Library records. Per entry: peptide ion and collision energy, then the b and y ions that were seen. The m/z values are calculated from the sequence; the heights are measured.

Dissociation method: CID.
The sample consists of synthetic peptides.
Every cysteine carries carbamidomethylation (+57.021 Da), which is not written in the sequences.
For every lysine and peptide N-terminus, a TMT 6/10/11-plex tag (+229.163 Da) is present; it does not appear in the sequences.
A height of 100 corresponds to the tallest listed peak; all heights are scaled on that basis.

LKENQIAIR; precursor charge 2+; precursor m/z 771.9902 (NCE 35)
Peak: 288.203, Intensity: 1 y2
Peak: 343.254, Intensity: 8 b1
Peak: 359.240, Intensity: 7 y3
Peak: 472.324, Intensity: 10 y4
Peak: 536.332, Intensity: 30 b5(2+)
Peak: 592.874, Intensity: 32 b6(2+)
Peak: 600.383, Intensity: 5 y5
Peak: 600.867, Intensity: 19 y8(2+)
Peak: 628.392, Intensity: 100 b7(2+)
Peak: 684.934, Intensity: 48 b8(2+)
Peak: 700.512, Intensity: 10 b2
Peak: 714.426, Intensity: 44 y6
Peak: 829.555, Intensity: 30 b3
Peak: 843.468, Intensity: 8 y7
Peak: 943.598, Intensity: 8 b4
Peak: 1071.656, Intensity: 15 b5
Peak: 1184.740, Intensity: 10 b6
Peak: 1200.726, Intensity: 16 y8
Peak: 1255.777, Intensity: 21 b7
Peak: 1368.861, Intensity: 45 b8

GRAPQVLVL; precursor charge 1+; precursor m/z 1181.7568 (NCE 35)
Peak: 443.323, Intensity: 31 y4
Peak: 514.330, Intensity: 20 b3
Peak: 611.383, Intensity: 6 b4
Peak: 668.434, Intensity: 6 y6
Peak: 739.471, Intensity: 18 y7
Peak: 838.510, Intensity: 12 b6
Peak: 895.572, Intensity: 10 y8
Peak: 951.594, Intensity: 40 b7
Peak: 1050.662, Intensity: 100 b8

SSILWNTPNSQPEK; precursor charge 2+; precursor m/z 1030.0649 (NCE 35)
Peak: 317.202, Intensity: 4 b1
Peak: 376.276, Intensity: 29 y1
Peak: 404.234, Intensity: 14 b2
Peak: 505.318, Intensity: 3 y2
Peak: 517.318, Intensity: 31 b3
Peak: 602.371, Intensity: 100 y3
Peak: 630.402, Intensity: 61 b4
Peak: 730.430, Intensity: 5 y4
Peak: 771.909, Intensity: 1 y11(2+)
Peak: 816.482, Intensity: 40 b5
Peak: 817.462, Intensity: 28 y5
Peak: 828.451, Intensity: 2 y12(2+)
Peak: 871.967, Intensity: 2 y13(2+)
Peak: 930.525, Intensity: 53 b6
Peak: 931.505, Intensity: 23 y6
Peak: 1031.572, Intensity: 5 b7
Peak: 1128.625, Intensity: 1 b8
Peak: 1129.605, Intensity: 28 y8
Peak: 1242.668, Intensity: 8 b9
Peak: 1243.648, Intensity: 42 y9
Peak: 1329.700, Intensity: 6 b10
Peak: 1429.727, Intensity: 33 y10
Peak: 1457.759, Intensity: 30 b11
Peak: 1542.811, Intensity: 12 y11
Peak: 1655.895, Intensity: 2 y12
Peak: 1683.854, Intensity: 10 b13
Peak: 1742.927, Intensity: 2 y13

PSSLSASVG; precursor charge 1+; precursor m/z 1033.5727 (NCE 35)
Peak: 414.255, Intensity: 6 b2
Peak: 501.287, Intensity: 18 b3
Peak: 614.371, Intensity: 31 b4
Peak: 701.403, Intensity: 46 b5
Peak: 772.440, Intensity: 57 b6
Peak: 859.472, Intensity: 100 b7
Peak: 958.541, Intensity: 71 b8

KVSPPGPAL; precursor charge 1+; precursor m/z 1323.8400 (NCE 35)
Peak: 454.266, Intensity: 3 y5
Peak: 551.319, Intensity: 49 y6
Peak: 587.428, Intensity: 62 b1
Peak: 638.351, Intensity: 4 y7
Peak: 686.497, Intensity: 55 b2
Peak: 773.529, Intensity: 100 b3
Peak: 870.581, Intensity: 6 b4
Peak: 1024.656, Intensity: 31 b6
Peak: 1121.708, Intensity: 2 b7
Peak: 1192.745, Intensity: 37 b8

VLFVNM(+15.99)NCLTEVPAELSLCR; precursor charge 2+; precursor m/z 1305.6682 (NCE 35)
Peak: 442.323, Intensity: 7 b2
Peak: 535.266, Intensity: 5 y4
Peak: 589.391, Intensity: 14 b3
Peak: 648.350, Intensity: 11 y5
Peak: 688.460, Intensity: 15 b4
Peak: 774.381, Intensity: 1 y13(2+)
Peak: 777.392, Intensity: 3 y6
Peak: 802.502, Intensity: 11 b5
Peak: 831.403, Intensity: 2 y14(2+)
Peak: 848.429, Intensity: 3 y7
Peak: 904.921, Intensity: 3 y15(2+)
Peak: 945.482, Intensity: 100 y8
Peak: 949.538, Intensity: 3 b6
Peak: 961.942, Intensity: 1 y16(2+)
Peak: 1011.476, Intensity: 2 y17(2+)
Peak: 1044.551, Intensity: 23 y9
Peak: 1063.581, Intensity: 4 b7
Peak: 1085.010, Intensity: 2 y18(2+)
Peak: 1173.593, Intensity: 12 y10
Peak: 1223.611, Intensity: 5 b8
Peak: 1274.641, Intensity: 51 y11
Peak: 1336.695, Intensity: 4 b9
Peak: 1387.725, Intensity: 6 y12
Peak: 1437.743, Intensity: 5 b10
Peak: 1547.756, Intensity: 5 y13
Peak: 1566.786, Intensity: 13 b11
Peak: 1661.799, Intensity: 7 y14
Peak: 1665.854, Intensity: 28 b12
Peak: 1808.834, Intensity: 2 y15
Peak: 1833.944, Intensity: 1 b14
Peak: 1922.877, Intensity: 6 y16
Peak: 1962.987, Intensity: 2 b15

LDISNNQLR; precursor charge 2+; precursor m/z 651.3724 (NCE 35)
Peak: 288.203, Intensity: 2 y2
Peak: 343.254, Intensity: 15 b1
Peak: 416.262, Intensity: 3 y3
Peak: 458.281, Intensity: 100 b2
Peak: 480.249, Intensity: 1 y8(2+)
Peak: 530.305, Intensity: 4 y4
Peak: 571.365, Intensity: 25 b3
Peak: 644.347, Intensity: 3 y5
Peak: 658.397, Intensity: 8 b4
Peak: 731.379, Intensity: 17 y6
Peak: 772.440, Intensity: 12 b5
Peak: 844.464, Intensity: 83 y7
Peak: 886.483, Intensity: 9 b6
Peak: 959.490, Intensity: 28 y8
Peak: 1014.542, Intensity: 17 b7
Peak: 1127.626, Intensity: 17 b8

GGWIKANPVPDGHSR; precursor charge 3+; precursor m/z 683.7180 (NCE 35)
Peak: 262.151, Intensity: 1 y2
Peak: 344.213, Intensity: 1 b2
Peak: 456.231, Intensity: 63 y4
Peak: 489.741, Intensity: 1 y9(2+)
Peak: 500.821, Intensity: 11 b5(2+)
Peak: 530.292, Intensity: 4 b3
Peak: 536.339, Intensity: 17 b6(2+)
Peak: 571.258, Intensity: 4 y5
Peak: 593.361, Intensity: 85 b7(2+)
Peak: 641.887, Intensity: 27 b8(2+)
Peak: 643.377, Intensity: 9 b4
Peak: 668.311, Intensity: 23 y6
Peak: 691.421, Intensity: 32 b9(2+)
Peak: 703.889, Intensity: 4 y11(2+)
Peak: 739.948, Intensity: 1 b10(2+)
Peak: 760.431, Intensity: 4 y12(2+)
Peak: 767.379, Intensity: 3 y7
Peak: 797.461, Intensity: 100 b11(2+)
Peak: 825.972, Intensity: 2 b12(2+)
Peak: 853.470, Intensity: 2 y13(2+)
Peak: 864.432, Intensity: 22 y8
Peak: 881.981, Intensity: 2 y14(2+)
Peak: 894.501, Intensity: 3 b13(2+)
Peak: 938.018, Intensity: 11 b14(2+)
Peak: 978.475, Intensity: 5 y9
Peak: 1000.634, Intensity: 2 b5
Peak: 1049.512, Intensity: 3 y10
Peak: 1071.672, Intensity: 2 b6
Peak: 1185.714, Intensity: 3 b7
Peak: 1381.836, Intensity: 1 b9

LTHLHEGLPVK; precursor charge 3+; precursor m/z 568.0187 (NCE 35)
Peak: 286.702, Intensity: 6 y3(2+)
Peak: 343.254, Intensity: 2 b1
Peak: 376.276, Intensity: 44 y1
Peak: 416.256, Intensity: 38 b5(2+)
Peak: 444.302, Intensity: 2 b2
Peak: 475.344, Intensity: 10 y2
Peak: 480.777, Intensity: 36 b6(2+)
Peak: 504.806, Intensity: 13 y7(2+)
Peak: 509.288, Intensity: 100 b7(2+)
Peak: 572.397, Intensity: 33 y3
Peak: 581.361, Intensity: 8 b3
Peak: 614.356, Intensity: 2 b9(2+)
Peak: 629.877, Intensity: 1 y9(2+)
Peak: 663.890, Intensity: 8 b10(2+)
Peak: 680.401, Intensity: 2 y10(2+)
Peak: 685.481, Intensity: 7 y4
Peak: 694.445, Intensity: 22 b4
Peak: 742.502, Intensity: 21 y5
Peak: 831.504, Intensity: 5 b5
Peak: 871.545, Intensity: 12 y6
Peak: 1130.652, Intensity: 2 b8

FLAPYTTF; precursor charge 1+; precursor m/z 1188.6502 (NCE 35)
Peak: 377.239, Intensity: 17 b1
Peak: 490.323, Intensity: 43 b2
Peak: 561.360, Intensity: 100 b3
Peak: 628.298, Intensity: 12 y5
Peak: 658.413, Intensity: 4 b4
Peak: 699.335, Intensity: 6 y6
Peak: 812.419, Intensity: 2 y7
Peak: 821.476, Intensity: 25 b5
Peak: 922.524, Intensity: 37 b6
Peak: 1023.571, Intensity: 96 b7

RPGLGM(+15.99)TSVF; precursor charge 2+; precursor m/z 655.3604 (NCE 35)
Peak: 265.155, Intensity: 3 y2
Peak: 355.729, Intensity: 3 b5(2+)
Peak: 386.271, Intensity: 26 b1
Peak: 429.247, Intensity: 4 b6(2+)
Peak: 453.234, Intensity: 1 y4
Peak: 479.771, Intensity: 8 b7(2+)
Peak: 483.324, Intensity: 2 b2
Peak: 523.287, Intensity: 63 b8(2+)
Peak: 540.346, Intensity: 2 b3
Peak: 572.821, Intensity: 100 b9(2+)
Peak: 600.270, Intensity: 2 y5
Peak: 710.451, Intensity: 3 b5
Peak: 857.486, Intensity: 2 b6
Peak: 924.450, Intensity: 28 y9
Peak: 958.534, Intensity: 3 b7
Peak: 1045.566, Intensity: 6 b8
Peak: 1144.635, Intensity: 2 b9

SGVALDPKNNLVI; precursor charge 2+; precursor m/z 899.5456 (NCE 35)
Peak: 317.202, Intensity: 1 b1
Peak: 374.224, Intensity: 3 b2
Peak: 473.292, Intensity: 7 b3
Peak: 544.329, Intensity: 9 b4
Peak: 571.343, Intensity: 2 y8(2+)
Peak: 613.879, Intensity: 2 b8(2+)
Peak: 657.413, Intensity: 7 b5
Peak: 670.901, Intensity: 3 b9(2+)
Peak: 712.937, Intensity: 1 y11(2+)
Peak: 727.922, Intensity: 17 b10(2+)
Peak: 772.440, Intensity: 100 b6
Peak: 784.464, Intensity: 38 b11(2+)
Peak: 833.998, Intensity: 59 b12(2+)
Peak: 869.493, Intensity: 2 b7
Peak: 1026.651, Intensity: 78 y7
Peak: 1141.678, Intensity: 7 y8
Peak: 1254.762, Intensity: 3 y9
Peak: 1325.799, Intensity: 4 y10
Peak: 1481.889, Intensity: 1 y12

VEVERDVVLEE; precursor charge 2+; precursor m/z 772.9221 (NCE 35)
Peak: 329.239, Intensity: 6 b1
Peak: 390.187, Intensity: 1 y3
Peak: 421.750, Intensity: 6 b5(2+)
Peak: 430.230, Intensity: 8 y7(2+)
Peak: 458.281, Intensity: 13 b2
Peak: 479.264, Intensity: 34 b6(2+)
Peak: 528.798, Intensity: 9 b7(2+)
Peak: 544.285, Intensity: 2 y9(2+)
Peak: 557.350, Intensity: 8 b3
Peak: 578.332, Intensity: 32 b8(2+)
Peak: 588.324, Intensity: 1 y5
Peak: 608.806, Intensity: 3 y10(2+)
Peak: 634.874, Intensity: 39 b9(2+)
Peak: 686.392, Intensity: 16 b4
Peak: 699.396, Intensity: 100 b10(2+)
Peak: 703.351, Intensity: 2 y6
Peak: 842.493, Intensity: 3 b5
Peak: 859.452, Intensity: 11 y7
Peak: 957.520, Intensity: 7 b6
Peak: 988.495, Intensity: 3 y8
Peak: 1056.589, Intensity: 5 b7
Peak: 1087.563, Intensity: 10 y9
Peak: 1155.657, Intensity: 13 b8
Peak: 1216.606, Intensity: 10 y10
Peak: 1268.741, Intensity: 7 b9
Peak: 1397.784, Intensity: 1 b10